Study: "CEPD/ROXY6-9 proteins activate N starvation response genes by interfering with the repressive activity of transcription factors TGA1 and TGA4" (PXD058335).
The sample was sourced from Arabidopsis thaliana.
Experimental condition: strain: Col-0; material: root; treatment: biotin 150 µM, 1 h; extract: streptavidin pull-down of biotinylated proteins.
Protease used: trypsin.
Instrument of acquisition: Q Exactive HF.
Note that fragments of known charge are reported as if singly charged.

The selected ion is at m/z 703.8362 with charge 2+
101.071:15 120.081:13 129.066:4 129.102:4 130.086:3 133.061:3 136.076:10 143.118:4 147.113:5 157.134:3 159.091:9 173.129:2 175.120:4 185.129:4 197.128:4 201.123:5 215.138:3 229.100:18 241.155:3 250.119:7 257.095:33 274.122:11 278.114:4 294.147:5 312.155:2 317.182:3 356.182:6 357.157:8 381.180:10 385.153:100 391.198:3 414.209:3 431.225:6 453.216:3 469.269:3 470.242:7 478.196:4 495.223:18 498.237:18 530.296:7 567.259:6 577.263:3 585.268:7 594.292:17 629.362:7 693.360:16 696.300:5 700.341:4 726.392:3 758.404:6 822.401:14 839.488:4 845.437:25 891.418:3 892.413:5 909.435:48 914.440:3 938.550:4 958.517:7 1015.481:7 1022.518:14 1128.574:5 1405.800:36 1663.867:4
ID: C(+39.99)LQISEVVNSM(+15.99)K
How sure: moderate
Observed mass: 1405.658 Da
Ion assignments:
101.071 imm(Q)
129.102 y1-H2O
130.086 y1-NH3
147.113 y1
173.129 IS-CO internal
201.123 IS internal
229.100 a2
257.095 b2
294.147 y2
317.182 y3-CH4SO
357.157 a3
381.180 y3
385.153 b3
431.225 y4-CH4SO
470.242 a4
478.196 y4-NH3
495.223 y4
498.237 b4
530.296 y5-CH4SO
567.259 b5-H2O
577.263 y5-NH3
585.268 b5
594.292 y5
629.362 y6-CH4SO
693.360 y6
696.300 b6-H2O
758.404 y7-CH4SO
822.401 y7
845.437 y8-CH4SO
891.418 y8-H2O
892.413 y8-NH3
909.435 y8
958.517 y9-CH4SO
1022.518 y9